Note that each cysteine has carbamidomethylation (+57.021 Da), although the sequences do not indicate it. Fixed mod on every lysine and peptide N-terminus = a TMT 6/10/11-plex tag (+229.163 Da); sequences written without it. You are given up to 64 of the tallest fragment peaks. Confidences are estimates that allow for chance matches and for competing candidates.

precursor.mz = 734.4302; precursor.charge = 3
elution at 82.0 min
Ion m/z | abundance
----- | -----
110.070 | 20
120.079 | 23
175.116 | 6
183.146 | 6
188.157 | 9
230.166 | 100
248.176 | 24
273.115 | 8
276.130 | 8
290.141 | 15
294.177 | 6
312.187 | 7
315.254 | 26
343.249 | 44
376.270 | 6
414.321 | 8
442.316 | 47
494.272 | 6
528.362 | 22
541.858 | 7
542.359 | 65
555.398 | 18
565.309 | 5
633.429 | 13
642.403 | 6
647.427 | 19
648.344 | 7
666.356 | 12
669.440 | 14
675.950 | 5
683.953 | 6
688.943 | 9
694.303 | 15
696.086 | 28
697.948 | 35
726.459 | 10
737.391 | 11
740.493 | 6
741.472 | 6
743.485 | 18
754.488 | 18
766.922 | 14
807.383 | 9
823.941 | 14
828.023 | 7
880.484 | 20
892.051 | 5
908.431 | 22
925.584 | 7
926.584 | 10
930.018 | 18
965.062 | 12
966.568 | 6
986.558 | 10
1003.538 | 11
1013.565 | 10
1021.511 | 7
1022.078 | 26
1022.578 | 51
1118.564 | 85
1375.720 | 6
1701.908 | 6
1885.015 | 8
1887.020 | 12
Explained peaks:
290.141,y2
694.303,y5
807.383,y6
908.431,y7
1021.511,y8
1118.564,y9
766.922,y11 2+
823.941,y12 2+
880.484,y13 2+
930.018,y14 2+
343.249,b1
442.316,b2
555.398,b3
669.440,b4
726.459,b5
542.359,b6 2+
647.427,b8 2+
697.948,b9 2+
754.488,b10 2+
828.023,b11 2+
892.051,b12 2+
273.115,y2-NH3
688.943,b9-H2O 2+
315.254,a1
414.321,a2
276.130,FQ internal
294.177,PIT-H2O internal
312.187,PIT internal
642.403,INGK internal
120.079,F immonium
230.166,whole tag
Putative peptide: LVINGKPITIFQERD
Probability: 99%
Molecular formula: C95[13C]8H171N23[15N]2O27 | Calculated mass: 2200.2985 Da | Error: -13.5 ppm | Bonds covered: 13 of 14 | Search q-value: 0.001 | Termini: one end was not made by the enzyme | Order not fixed by the main ion series: R14-D15

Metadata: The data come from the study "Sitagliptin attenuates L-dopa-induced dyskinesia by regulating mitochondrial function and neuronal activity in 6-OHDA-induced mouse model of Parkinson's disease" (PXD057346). Derived from Mus musculus. Conditions of this sample: run type: fraction series; material: striatum; mixed conditions: vehicle + L-dopa and sitagliptin + L-dopa; fraction: fraction 03. Proteins were subjected to digestion with trypsin. Instrument: Orbitrap Exploris 240; fragmentation: HCD.